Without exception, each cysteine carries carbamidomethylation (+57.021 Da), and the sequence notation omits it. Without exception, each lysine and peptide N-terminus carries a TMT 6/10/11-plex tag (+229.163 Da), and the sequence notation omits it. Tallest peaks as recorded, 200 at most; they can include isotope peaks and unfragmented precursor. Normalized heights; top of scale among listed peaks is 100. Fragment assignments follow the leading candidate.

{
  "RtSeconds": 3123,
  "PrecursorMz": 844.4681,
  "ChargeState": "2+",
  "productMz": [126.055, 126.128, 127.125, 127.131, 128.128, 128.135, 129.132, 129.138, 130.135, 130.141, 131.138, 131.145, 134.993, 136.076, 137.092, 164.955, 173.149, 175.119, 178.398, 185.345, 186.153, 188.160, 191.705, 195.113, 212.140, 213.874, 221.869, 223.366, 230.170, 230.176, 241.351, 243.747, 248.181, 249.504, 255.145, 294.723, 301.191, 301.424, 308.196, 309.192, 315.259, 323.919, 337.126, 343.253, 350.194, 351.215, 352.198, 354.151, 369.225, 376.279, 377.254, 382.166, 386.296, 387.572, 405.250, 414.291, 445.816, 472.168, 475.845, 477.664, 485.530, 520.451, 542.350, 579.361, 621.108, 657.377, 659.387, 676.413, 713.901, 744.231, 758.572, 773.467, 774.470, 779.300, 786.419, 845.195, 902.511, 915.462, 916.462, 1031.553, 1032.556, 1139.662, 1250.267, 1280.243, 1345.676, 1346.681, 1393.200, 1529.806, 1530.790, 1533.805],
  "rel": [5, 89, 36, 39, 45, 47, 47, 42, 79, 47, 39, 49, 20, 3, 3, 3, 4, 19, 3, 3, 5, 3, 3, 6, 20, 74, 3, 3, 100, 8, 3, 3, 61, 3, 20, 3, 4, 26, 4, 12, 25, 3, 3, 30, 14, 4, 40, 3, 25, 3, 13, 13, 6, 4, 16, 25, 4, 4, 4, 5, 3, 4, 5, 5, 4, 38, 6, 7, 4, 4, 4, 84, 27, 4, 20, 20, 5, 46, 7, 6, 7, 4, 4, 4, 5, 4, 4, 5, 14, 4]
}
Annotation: 126.13 reporter, 127.13 reporter, 127.13 reporter, 128.13 reporter, 128.14 reporter, 129.13 reporter, 129.14 reporter, 130.14 reporter, 130.14 reporter, 131.14 reporter, 131.15 reporter, 175.12 y1+, 195.11 internal PP, 230.17 cleaved tag, 255.15 y2-NH3+, 308.20 internal PPL, 315.26 a1+, 343.25 b1+, 351.22 y3-H2O+, 352.20 y3-NH3+, 369.23 y3+, 386.30 a2+, 405.25 internal PPPL, 414.29 b2+, 542.35 b3+, 579.36 y5+, 657.38 b4+, 659.39 y6-NH3+, 676.41 y6+, 773.47 y7+, 774.47 y7+ iso1, 786.42 b5+, 902.51 y8+, 915.46 b6+, 916.46 b6+ iso1, 1031.55 y9+, 1345.68 y12+, 1346.68 y12+ iso1
Possible sequences:
  LAQDEEPPPLPPR (confidence 0.99)
Mods: only the fixed ones; Share of listed intensity explained: 72%; Bonds covered: 10 of 12; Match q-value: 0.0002; Protein: Spermatogenesis-associated protein 2-like protein (Spata2l, Q8BNN1); Organism: Mus musculus; Observed mass: 1686.922 Da

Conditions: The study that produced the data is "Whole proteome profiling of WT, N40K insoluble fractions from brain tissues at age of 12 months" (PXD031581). Taxonomy: Mus musculus. The sample: run type: fraction series; material: hippocampus; time: 12 months of age; extract: RIPA-insoluble fraction (8 M urea, 2% SDS); tmt mix: wild type and N40K transgenic; fraction: 28. The sample was digested using trypsin. Precursors were fragmented using HCD; instrument: Q Exactive HF.